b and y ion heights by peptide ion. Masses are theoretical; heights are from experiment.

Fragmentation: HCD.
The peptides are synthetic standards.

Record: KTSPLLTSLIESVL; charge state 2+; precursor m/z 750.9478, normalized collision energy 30
132.10	38	y1
231.17	57	y2
471.29	26	b9++
527.32	28	b5
527.83	21	b10++
592.35	43	b11++
635.87	28	b12++
640.40	47	b6
741.45	17	b7
941.57	100	b9
1054.65	77	b10
1183.69	34	b11
1184.71	21	y11
1270.73	40	b12

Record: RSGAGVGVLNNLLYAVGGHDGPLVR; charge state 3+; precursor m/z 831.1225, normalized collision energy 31
175.12	22	y1
244.14	1	b2
274.19	3	y2
342.69	7	b8++
372.20	5	b4
397.22	19	y7++
399.24	7	b9++
425.73	11	y8++
429.22	2	b5
454.24	29	y9++
456.26	16	b10++
484.32	6	y4
503.78	22	y10++
513.28	91	b11++
528.29	13	b6
539.29	23	y11++
541.35	83	y5
569.82	100	b12++
585.31	11	b7
620.83	24	y12++
626.36	26	b13++
656.37	23	y6
677.37	7	y13++
684.38	37	b8
707.89	10	b14++
733.91	2	y14++
743.41	8	b15++
793.43	13	y7
797.46	23	b9
850.45	24	y8
904.49	3	y17++
907.47	87	y9
911.51	14	b10
918.50	2	b19++
976.01	5	b20++
1006.54	37	y10
1025.55	28	b11
1077.58	38	y11
1096.10	2	y22++
1138.63	22	b12
1240.64	47	y12
1251.72	19	b13
1353.73	16	y13
1414.78	3	b14
1485.82	5	b15
1584.89	2	b16

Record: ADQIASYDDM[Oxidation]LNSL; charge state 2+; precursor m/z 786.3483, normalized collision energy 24
132.10	17	y1
219.13	48	y2
315.13	100	b3
428.21	52	b4
499.25	59	b5
586.28	17	b6
986.41	20	y8
1073.45	32	y9
1144.48	23	y10

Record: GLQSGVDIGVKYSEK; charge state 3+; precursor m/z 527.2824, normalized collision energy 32
147.11	25	y1
171.11	43	b2
276.16	6	y2
299.17	11	b3
363.19	15	y3
386.20	5	b4
405.72	13	y7++
462.26	62	y8++
519.78	53	y9++
526.25	33	y4
527.80	12	b11++
569.31	18	y10++
597.82	49	y11++
641.34	88	y12++
654.35	29	y5
705.37	19	y13++
753.41	15	y6
810.44	100	y7
923.52	32	y8
1038.55	51	y9
1194.64	6	y11

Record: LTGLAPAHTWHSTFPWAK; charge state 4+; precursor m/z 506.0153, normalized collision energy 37
147.11	54	y1
215.14	37	b2
218.15	39	y2
251.14	9	y4++
272.16	41	b3
387.19	5	y9+++
404.23	18	y3
487.25	10	y8++
501.28	100	y4
522.59	15	y13+++
630.81	12	y10++
648.35	18	y5
699.34	18	y11++
734.86	11	y12++
749.40	20	y6
783.39	34	y13++
818.90	10	y14++
836.43	32	y7
973.49	21	y8
1159.57	20	y9
1260.62	14	y10

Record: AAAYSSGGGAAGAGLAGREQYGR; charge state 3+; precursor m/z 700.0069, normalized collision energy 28
143.08	16	b2
214.12	30	b3
232.14	1	y2
377.18	5	b4
433.22	1	y7++
464.21	3	b5
468.74	1	y8++
523.26	1	y4
525.28	1	y9++
551.25	1	b6
553.79	1	y10++
589.31	1	y11++
608.27	1	b7
617.82	5	y12++
652.30	1	y5
653.34	8	y13++
665.29	1	b8
688.86	4	y14++
717.37	9	y15++
722.31	1	b9
745.88	17	y16++
774.39	46	y17++
817.90	59	y18++
852.41	4	b20++
861.42	100	y19++
933.94	1	b21++
942.95	24	y20++
978.47	10	y21++
1013.99	1	y22++

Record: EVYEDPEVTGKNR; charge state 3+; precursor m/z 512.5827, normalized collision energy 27
175.12	4	y1
229.12	10	b2
288.17	2	y5++
289.16	1	y2
337.70	3	y6++
450.75	100	y8++
474.28	6	y4
508.26	67	y9++
572.78	64	y10++
575.33	16	y5
654.31	73	y11++
674.39	8	y6
703.85	3	y12++
803.44	3	y7
900.49	12	y8
1015.52	3	y9

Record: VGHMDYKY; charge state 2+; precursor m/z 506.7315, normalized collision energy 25
157.10	2	b2
182.08	96	y1
294.16	30	b3
310.18	19	y2
416.19	54	b7++
425.20	33	b4
428.69	100	y6++
457.20	52	y7++
473.24	46	y3
540.22	60	b5
588.27	9	y4
703.29	52	b6
719.31	28	y5
831.38	19	b7
856.37	5	y6
913.39	8	y7

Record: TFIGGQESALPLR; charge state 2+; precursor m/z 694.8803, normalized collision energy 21
175.12	27	y1
249.12	80	b2
362.21	32	b3
385.26	85	y3
419.23	8	b4
498.34	22	y4
569.38	9	y5
570.82	100	y11++
644.36	7	y12++
656.41	25	y6
733.35	16	b7
785.45	24	y7
891.42	10	b9
913.51	10	y8
970.53	21	y9
1004.50	23	b10
1027.55	79	y10
1140.64	26	y11